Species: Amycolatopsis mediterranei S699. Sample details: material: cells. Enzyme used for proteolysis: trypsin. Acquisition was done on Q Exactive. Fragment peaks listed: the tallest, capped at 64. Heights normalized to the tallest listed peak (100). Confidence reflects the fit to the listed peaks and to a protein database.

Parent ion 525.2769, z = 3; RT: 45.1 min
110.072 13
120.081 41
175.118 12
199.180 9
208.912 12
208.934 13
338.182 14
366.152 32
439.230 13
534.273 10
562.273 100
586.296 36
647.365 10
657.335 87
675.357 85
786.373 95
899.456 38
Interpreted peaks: 175.12 (y1 +R); 338.18 (y2 +Y); 439.23 (y3 +T); 586.30 (y4 +F); 657.34 (y5 +A); 786.37 (y6 +E); 899.46 (y7 +I); 366.15 (b4); 562.27 (b6 +PV); 675.36 (b7 +L); 647.37 (a7); 110.07 (H immonium); 120.08 (F immonium)
Candidate sequences:
1. HGNGPVLIEAFTYR (99%)
Elemental formula: C72H108N20O20 | Calculated mass: 1572.8049 Da | Error: +2.5 ppm | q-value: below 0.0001 | Protein match: Pyruvate dehydrogenase (Acetyl-transferring) E1 component, alpha subunit (RAM_47265, A0A9R0P7S7) | Order not shown by the fragments: H1-G4, P5-V6